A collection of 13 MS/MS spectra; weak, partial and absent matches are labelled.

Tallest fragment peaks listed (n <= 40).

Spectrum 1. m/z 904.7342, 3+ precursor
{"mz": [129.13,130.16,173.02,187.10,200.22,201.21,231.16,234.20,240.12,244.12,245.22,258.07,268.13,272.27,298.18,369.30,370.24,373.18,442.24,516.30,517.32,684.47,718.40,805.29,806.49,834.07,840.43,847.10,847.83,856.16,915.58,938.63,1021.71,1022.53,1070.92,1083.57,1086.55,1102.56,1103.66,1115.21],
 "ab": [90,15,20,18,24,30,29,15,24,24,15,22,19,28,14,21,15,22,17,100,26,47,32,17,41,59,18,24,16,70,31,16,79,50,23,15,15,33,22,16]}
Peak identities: none
Sequence: no confident match

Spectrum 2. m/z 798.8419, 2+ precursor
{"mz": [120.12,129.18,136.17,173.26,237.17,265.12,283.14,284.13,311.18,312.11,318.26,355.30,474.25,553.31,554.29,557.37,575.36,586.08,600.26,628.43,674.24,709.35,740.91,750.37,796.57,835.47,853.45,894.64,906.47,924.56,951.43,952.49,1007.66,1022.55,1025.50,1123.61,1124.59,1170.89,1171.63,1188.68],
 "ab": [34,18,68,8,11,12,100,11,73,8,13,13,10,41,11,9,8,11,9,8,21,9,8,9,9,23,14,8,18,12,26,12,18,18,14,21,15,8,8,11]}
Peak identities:
m/z 355.30: y3
m/z 553.31: y5
m/z 951.43: y9
m/z 1022.55: y10
m/z 1123.61: y11
m/z 311.18: b2
m/z 474.25: b3
m/z 575.36: b4
m/z 129.18: y1-H2O
m/z 709.35: y7-H3PO4
m/z 796.57: y8-H3PO4
m/z 853.45: y9-H3PO4
m/z 924.56: y10-H3PO4
m/z 1025.50: y11-H3PO4
m/z 1188.68: y12-H3PO4
m/z 557.37: b4-H2O
m/z 628.43: b5-H2O
m/z 283.14: a2
m/z 136.17: imm(Y)
m/z 554.29: y5 M+1
m/z 952.49: y9 M+1
m/z 1124.59: y11 M+1
Sequence: FYYTAGSSS[Phospho]PTHAK, favoured or FYYTAGSS[Phospho]SPTHAK, outside chance or FYYTAGS[Phospho]SSPTHAK, outside chance

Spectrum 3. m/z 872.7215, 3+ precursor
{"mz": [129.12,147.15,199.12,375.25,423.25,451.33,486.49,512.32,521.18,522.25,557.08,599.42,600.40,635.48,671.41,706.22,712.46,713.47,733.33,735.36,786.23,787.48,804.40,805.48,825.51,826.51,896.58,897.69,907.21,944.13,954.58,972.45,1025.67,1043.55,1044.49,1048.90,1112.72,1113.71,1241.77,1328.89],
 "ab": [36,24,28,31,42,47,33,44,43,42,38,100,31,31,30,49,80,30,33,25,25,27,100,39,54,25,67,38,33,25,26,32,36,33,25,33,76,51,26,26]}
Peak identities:
m/z 147.15: y1
m/z 375.25: y3
m/z 512.32: y4
m/z 599.42: y5
m/z 712.46: y6
m/z 825.51: y7
m/z 896.58: y8
m/z 1025.67: y9
m/z 1112.72: y10
m/z 557.08: y10++
m/z 1241.77: y11
m/z 1328.89: y12
m/z 907.21: y18++
m/z 1048.90: y21++
m/z 521.18: b4
m/z 733.33: b6
m/z 804.40: b7
m/z 451.33: b8++
m/z 972.45: b9
m/z 1043.55: b10
m/z 129.12: y1-H2O
m/z 199.12: b2-H2O
m/z 423.25: b4-H3PO4
m/z 944.13: b19-H2O++
m/z 735.36: y14-NH3++ or y14-H2O++
m/z 787.48: y15++ or b16-H2O++
m/z 600.40: y5 M+1
m/z 713.47: y6 M+1
m/z 805.48: b7 M+1
m/z 826.51: y7 M+1
m/z 897.69: y8 M+1
m/z 1044.49: b10 M+1
m/z 1113.71: y10 M+1
Sequence: DTHS[Phospho]PDAPAASGTSESEALISHLDK, uncertain or DT[Phospho]HSPDAPAASGTSESEALISHLDK, uncertain

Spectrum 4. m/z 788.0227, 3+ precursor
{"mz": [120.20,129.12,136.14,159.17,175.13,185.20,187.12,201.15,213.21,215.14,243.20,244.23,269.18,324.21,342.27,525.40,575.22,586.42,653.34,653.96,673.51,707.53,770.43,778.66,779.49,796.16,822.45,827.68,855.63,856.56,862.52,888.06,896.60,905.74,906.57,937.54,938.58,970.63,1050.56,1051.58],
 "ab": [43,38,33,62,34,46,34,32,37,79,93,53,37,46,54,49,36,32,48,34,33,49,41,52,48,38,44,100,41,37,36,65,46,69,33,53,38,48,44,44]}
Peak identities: none
Sequence: no peptide assigned

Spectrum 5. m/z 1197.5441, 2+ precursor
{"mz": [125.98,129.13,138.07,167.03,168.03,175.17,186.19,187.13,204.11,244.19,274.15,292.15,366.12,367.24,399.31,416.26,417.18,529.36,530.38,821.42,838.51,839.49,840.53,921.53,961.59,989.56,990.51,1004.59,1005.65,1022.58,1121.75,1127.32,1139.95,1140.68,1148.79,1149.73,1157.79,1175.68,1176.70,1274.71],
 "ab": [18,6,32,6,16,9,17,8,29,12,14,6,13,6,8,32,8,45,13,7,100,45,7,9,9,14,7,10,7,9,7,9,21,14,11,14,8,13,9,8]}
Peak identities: none
Sequence: not identified

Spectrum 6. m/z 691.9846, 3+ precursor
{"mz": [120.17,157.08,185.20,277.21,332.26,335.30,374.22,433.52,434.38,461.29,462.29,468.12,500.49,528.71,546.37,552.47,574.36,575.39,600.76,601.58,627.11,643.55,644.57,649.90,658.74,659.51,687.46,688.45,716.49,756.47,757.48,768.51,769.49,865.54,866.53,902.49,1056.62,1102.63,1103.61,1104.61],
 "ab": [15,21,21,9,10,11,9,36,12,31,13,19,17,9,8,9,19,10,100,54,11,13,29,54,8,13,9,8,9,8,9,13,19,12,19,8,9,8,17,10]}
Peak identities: none
Sequence: no peptide assigned

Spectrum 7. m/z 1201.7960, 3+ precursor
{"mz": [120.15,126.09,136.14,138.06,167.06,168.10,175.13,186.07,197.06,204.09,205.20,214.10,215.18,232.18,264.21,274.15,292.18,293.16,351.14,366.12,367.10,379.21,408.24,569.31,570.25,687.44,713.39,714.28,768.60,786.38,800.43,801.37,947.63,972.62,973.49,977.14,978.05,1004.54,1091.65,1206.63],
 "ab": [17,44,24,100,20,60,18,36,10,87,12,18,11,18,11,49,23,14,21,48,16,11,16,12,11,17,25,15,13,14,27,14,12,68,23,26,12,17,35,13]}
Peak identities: none
Sequence: not identified

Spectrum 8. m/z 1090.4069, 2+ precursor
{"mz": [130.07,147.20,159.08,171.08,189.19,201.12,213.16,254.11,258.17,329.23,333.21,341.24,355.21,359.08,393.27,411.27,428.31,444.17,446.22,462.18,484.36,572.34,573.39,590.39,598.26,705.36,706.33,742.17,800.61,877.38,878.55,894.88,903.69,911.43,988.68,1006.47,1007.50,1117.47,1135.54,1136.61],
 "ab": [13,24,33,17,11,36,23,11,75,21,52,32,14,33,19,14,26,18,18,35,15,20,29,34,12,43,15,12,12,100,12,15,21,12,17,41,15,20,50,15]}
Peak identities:
m/z 147.20: y1
m/z 333.21: y3
m/z 462.18: y4
m/z 590.39: y5
m/z 705.36: y6
m/z 877.38: y8
m/z 1006.47: y9
m/z 1135.54: y10
m/z 911.43: y16++
m/z 159.08: b2
m/z 258.17: b3
m/z 359.08: b4
m/z 446.22: b5
m/z 130.07: y1-NH3
m/z 444.17: y4-H2O
m/z 572.34: y5-H2O
m/z 1117.47: y10-H2O
m/z 341.24: b4-H2O
m/z 428.31: b5-H2O
m/z 706.33: y6 M+1
m/z 878.55: y8 M+1
m/z 1007.50: y9 M+1
m/z 1136.61: y10 M+1
Sequence: TGVTSTS[Phospho]DSEEEGDDQEGEK, uncertain or TGVTST[Phospho]SDSEEEGDDQEGEK, outside chance or TGVTSTSDS[Phospho]EEEGDDQEGEK, outside chance or TGVTS[Phospho]TSDSEEEGDDQEGEK, outside chance

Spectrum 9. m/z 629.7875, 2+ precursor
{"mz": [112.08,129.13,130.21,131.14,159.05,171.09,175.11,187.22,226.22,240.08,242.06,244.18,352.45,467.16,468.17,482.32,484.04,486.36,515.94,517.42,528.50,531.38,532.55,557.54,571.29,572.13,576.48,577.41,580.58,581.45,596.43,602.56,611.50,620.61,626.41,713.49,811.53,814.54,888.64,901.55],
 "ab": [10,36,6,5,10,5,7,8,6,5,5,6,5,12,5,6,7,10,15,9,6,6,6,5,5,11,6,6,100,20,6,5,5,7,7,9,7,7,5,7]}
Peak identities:
m/z 175.11: y1
m/z 486.36: y4
m/z 811.53: y7
m/z 159.05: b2
m/z 626.41: y6-H3PO4
m/z 713.49: y7-H3PO4
m/z 814.54: y8-H3PO4
m/z 901.55: y9-H3PO4
m/z 242.06: b3-H2O
m/z 517.42: b6-H2O
m/z 580.58: prec-H3PO4++
Sequence: SATSTSAS[Phospho]PTLR, probable or SATSTS[Phospho]ASPTLR, outside chance
Calculated monoisotopic mass: 1257.5602 Da
Order not shown by the fragments: S1-A2, T3-T5, S6-S8, P9-L11

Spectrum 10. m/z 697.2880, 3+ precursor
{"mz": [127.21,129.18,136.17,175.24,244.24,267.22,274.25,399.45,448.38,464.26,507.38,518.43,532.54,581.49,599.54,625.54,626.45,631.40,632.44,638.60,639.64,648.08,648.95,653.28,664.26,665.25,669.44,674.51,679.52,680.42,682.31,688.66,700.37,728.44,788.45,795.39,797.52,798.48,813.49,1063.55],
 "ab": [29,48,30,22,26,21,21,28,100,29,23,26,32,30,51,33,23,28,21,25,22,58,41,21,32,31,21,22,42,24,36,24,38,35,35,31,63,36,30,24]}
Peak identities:
m/z 175.24: y1
m/z 274.25: y2
m/z 518.43: y4
m/z 631.40: y5
m/z 798.48: y6
m/z 448.38: y7++
m/z 700.37: b7
m/z 813.49: b8
m/z 797.52: y7-H3PO4
m/z 399.45: y7-H3PO4++
m/z 795.39: b15-H3PO4++
Sequence: GHSETSTLS[Phospho]SQPS[Phospho]IDEVR, outside chance or GHS[Phospho]ETSTLSSQPS[Phospho]IDEVR, outside chance or GHSETSTLSS[Phospho]QPS[Phospho]IDEVR, outside chance or GHSETS[Phospho]TLSSQPS[Phospho]IDEVR, outside chance

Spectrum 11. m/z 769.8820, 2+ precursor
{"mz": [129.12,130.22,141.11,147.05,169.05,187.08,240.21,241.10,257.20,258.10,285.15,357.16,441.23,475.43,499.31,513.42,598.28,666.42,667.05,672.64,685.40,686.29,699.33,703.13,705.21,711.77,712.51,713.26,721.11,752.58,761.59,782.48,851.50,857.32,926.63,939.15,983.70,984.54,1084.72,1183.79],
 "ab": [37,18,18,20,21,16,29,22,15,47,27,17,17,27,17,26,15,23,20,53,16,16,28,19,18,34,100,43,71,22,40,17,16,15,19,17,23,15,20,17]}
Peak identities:
m/z 147.05: y1
m/z 513.42: y4
m/z 258.10: b2
m/z 357.16: b3
m/z 129.12: y1-H2O
m/z 285.15: y2-H2O
m/z 752.58: y7-H3PO4
m/z 926.63: y9-H3PO4
m/z 983.70: y10-H3PO4
m/z 1084.72: y11-H3PO4
m/z 1183.79: y12-H3PO4
m/z 240.21: b2-H2O
m/z 441.23: b4-NH3
m/z 721.11: prec-H3PO4++
m/z 984.54: y10-H3PO4 M+1
Sequence: QEVTGSSAVS[Phospho]PIRK, uncertain or QEVTGS[Phospho]SAVSPIRK, outside chance or QEVTGSS[Phospho]AVSPIRK, outside chance

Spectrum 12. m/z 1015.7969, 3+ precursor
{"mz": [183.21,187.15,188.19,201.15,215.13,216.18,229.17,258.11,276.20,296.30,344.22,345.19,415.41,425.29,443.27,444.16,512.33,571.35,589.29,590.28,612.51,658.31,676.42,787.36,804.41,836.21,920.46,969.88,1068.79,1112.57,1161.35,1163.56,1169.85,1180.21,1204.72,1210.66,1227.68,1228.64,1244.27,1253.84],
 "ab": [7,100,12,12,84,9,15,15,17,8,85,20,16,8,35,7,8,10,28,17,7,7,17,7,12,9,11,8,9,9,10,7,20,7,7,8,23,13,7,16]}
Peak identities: none
Sequence: no confident match

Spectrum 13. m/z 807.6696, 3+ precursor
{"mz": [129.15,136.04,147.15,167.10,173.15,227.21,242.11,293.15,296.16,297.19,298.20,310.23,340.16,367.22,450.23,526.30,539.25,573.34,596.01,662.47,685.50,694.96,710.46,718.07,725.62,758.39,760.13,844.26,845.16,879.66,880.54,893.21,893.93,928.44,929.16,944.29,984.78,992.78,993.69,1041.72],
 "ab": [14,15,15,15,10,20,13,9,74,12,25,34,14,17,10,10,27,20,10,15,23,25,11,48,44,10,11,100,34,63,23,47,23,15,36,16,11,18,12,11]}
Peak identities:
m/z 147.15: y1
m/z 310.23: y2
m/z 526.30: y4
m/z 710.46: y6
m/z 725.62: y12++
m/z 893.21: y15++
m/z 596.01: y15+++
m/z 928.44: y16++
m/z 662.47: y17+++
m/z 1041.72: y18++
m/z 694.96: y18+++
m/z 173.15: b2
m/z 340.16: b3
m/z 129.15: y1-H2O
m/z 293.15: y2-NH3
m/z 760.13: y13-H3PO4++
m/z 879.66: y16-H3PO4++
m/z 242.11: b3-H3PO4
m/z 539.25: b6-H3PO4
m/z 844.26: y14++ or y15-H3PO4++
m/z 944.29: a9 or y17-H3PO4++
m/z 992.78: y18-H3PO4++ or y17++
m/z 136.04: imm(Y)
Sequence: DGS[Phospho]PEAPAS[Phospho]PEREEVALSEYK, secure
Calculated monoisotopic mass: 2419.9822 Da
Order not shown by the fragments: D1-G2, P7-S9, P10-V15, A16-L17, S18-E19

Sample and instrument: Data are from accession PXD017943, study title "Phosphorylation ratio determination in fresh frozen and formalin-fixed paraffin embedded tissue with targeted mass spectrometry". The specimen is from Homo sapiens. The study tests whether targeted parallel reaction monitoring (PRM) can determine phosphorylation ratios of selected phosphosites (AHNAK, CAMK2D, EIF4B, EGFR) in formalin-fixed paraffin-embedded (FFPE) tissue as well as in fresh frozen (FF) tissue. Normal brain and glioblastoma tissues were processed in parallel as FF and FFPE, with stable isotope labelled peptide spikes and repeated processing and injections to assess reproducibility. MS instrument: Orbitrap Fusion Lumos. The fragment scans are low resolution (about ±0.5 m/z).